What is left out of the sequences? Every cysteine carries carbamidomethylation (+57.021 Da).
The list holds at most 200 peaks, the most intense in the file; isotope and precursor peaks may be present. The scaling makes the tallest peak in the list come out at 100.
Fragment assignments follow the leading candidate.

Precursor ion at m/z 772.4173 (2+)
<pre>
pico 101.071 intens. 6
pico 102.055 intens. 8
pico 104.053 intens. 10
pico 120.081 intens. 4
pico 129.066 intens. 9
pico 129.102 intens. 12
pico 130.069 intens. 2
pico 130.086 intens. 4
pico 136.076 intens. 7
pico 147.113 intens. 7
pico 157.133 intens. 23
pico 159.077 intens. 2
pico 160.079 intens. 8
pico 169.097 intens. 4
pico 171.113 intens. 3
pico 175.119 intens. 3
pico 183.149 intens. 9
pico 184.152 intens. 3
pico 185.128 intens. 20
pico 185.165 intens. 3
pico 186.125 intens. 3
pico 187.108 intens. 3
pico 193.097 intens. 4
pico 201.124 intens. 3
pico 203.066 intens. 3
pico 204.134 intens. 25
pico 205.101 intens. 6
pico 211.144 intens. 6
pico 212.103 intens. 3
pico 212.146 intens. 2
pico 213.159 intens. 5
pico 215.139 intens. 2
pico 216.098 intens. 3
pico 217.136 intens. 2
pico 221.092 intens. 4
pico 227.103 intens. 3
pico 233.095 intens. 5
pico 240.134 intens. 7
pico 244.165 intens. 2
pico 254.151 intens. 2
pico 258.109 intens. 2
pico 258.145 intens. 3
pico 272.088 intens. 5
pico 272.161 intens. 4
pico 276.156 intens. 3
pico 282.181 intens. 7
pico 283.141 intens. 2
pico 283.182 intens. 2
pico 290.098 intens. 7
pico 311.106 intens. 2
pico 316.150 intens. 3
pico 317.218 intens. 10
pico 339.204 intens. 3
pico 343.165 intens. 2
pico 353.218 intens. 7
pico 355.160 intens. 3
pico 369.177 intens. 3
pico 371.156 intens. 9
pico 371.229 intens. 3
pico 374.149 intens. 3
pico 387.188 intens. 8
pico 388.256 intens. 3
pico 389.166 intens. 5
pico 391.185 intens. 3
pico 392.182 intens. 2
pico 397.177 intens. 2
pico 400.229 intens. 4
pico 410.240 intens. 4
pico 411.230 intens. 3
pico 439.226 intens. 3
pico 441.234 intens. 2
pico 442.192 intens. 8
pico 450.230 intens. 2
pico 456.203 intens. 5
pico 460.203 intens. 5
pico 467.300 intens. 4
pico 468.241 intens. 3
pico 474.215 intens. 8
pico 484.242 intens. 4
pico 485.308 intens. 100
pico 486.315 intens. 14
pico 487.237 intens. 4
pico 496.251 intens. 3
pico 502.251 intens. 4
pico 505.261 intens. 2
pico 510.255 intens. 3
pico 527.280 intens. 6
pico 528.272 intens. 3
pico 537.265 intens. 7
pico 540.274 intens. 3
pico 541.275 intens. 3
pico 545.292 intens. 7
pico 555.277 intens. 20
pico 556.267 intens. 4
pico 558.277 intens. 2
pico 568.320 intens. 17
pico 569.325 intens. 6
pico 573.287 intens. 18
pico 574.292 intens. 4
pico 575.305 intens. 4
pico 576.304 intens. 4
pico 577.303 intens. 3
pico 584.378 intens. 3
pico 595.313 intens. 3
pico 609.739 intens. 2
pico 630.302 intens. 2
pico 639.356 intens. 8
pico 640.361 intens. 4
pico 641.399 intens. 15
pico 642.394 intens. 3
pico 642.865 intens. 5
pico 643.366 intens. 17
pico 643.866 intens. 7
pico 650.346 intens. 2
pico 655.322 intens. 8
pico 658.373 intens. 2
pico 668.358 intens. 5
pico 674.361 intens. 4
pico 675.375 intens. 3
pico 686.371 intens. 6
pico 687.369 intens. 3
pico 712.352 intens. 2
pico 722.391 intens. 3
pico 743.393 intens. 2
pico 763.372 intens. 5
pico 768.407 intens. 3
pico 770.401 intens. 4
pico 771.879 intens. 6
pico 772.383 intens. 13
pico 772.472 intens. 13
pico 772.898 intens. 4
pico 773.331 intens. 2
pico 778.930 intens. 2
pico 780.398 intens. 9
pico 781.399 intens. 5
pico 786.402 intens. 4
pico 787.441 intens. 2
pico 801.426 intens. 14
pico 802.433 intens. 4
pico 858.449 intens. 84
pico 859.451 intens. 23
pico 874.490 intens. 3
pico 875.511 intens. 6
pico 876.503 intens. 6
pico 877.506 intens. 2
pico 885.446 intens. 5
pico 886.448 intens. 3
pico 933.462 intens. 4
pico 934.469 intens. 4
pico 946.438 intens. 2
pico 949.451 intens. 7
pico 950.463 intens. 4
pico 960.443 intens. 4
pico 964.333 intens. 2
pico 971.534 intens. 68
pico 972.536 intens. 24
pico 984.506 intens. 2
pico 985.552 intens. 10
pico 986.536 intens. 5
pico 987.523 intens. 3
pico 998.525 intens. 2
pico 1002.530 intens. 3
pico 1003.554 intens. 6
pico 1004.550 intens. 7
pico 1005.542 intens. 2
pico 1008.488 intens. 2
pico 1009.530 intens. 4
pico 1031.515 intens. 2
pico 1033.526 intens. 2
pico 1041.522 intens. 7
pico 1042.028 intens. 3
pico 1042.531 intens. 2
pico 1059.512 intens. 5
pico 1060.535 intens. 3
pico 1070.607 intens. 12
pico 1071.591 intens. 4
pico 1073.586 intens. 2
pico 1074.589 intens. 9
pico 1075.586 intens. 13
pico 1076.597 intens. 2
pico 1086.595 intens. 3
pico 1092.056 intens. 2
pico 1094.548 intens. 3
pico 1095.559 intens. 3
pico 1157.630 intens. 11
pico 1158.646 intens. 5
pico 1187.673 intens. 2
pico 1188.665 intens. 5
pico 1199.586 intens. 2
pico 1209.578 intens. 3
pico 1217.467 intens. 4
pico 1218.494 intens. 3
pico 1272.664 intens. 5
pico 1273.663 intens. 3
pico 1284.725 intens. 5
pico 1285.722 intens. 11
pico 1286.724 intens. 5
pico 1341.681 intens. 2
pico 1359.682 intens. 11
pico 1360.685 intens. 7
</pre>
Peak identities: y1 +K = 147.11, y2 +G = 204.13, y3 +L = 317.22, y4 +A = 388.26, y5 +P = 485.31, y6 +V = 584.38, y7 +G = 641.40, y8 +C = 801.43, y9 +G = 858.45, y10 +I = 971.53, y11 +V = 1070.61, y12 +S = 1157.63, y13 +D = 1272.66, y14 +S = 1359.68, b2 +AL = 185.13, b3 +S = 272.16, b4 +D = 387.19, b5 +S = 474.22, b6 +V = 573.29, b7 +I = 686.37, b8 +G = 743.39, b10 +CG = 960.44, b11 +V = 1059.51, y1-H2O = 129.10, y1-NH3 = 130.09, y2-H2O = 186.13, y2-NH3 = 187.11, y4-NH3 = 371.23, y14-H2O = 1341.68, b3-H2O = 254.15, b4-H2O = 369.18, b6-H2O = 555.28, b7-H2O = 668.36, a2 = 157.13, a3 = 244.17, a6 = 545.29, a7 = 658.37, a11 = 1031.52, int PA = 169.10, int IG = 171.11, int VI-CO = 185.17, int LS = 201.12, int SD = 203.07, int VI = 213.16, int SDS-H2O = 272.09, int PAL = 282.18, int SDS = 290.10, int LSD = 316.15, int PALG = 339.20, int GCGV = 374.15, int SDSV = 389.17, int PAL iso1 = 283.18, y5 iso1 = 486.32, b6 iso1 = 574.29, b7 iso1 = 687.37, y8 iso1 = 802.43, y9 iso1 = 859.45, y10 iso1 = 972.54, y13 iso1 = 1273.66, y14 iso1 = 1360.69
Plausible peptides:
1) ALSDSVIGCGVPALGK, 90%
Modifications: only the fixed ones
Formula: C66H114N18O22S
Explained intensity: 52%
Bond coverage: 14 of 15
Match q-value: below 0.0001
Protein match: Inositol-1-monophosphatase (suhB, Q1MC17)
Position in protein: 149-164
Species: Rhizobium johnstonii
Measured neutral mass: 1542.820 Da
Residues the ladder does not order: A1-L2
Likely interfering peptide: GAEPLAQSLVALDEK (2+, m/z 770.91): b2 = 129.07, b3 = 258.11, y2 = 276.16, b4 = 355.16, y5 = 575.31, y8 = 874.49, y10 = 1073.59

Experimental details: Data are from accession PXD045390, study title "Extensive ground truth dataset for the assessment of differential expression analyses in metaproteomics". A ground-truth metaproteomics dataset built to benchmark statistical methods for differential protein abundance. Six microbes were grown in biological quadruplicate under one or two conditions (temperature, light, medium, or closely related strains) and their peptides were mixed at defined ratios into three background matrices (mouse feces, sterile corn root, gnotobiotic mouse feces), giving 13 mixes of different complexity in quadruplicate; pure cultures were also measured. Digestion protease: trypsin. Spectra from Orbitrap Exploris 480, fragmentation method HCD.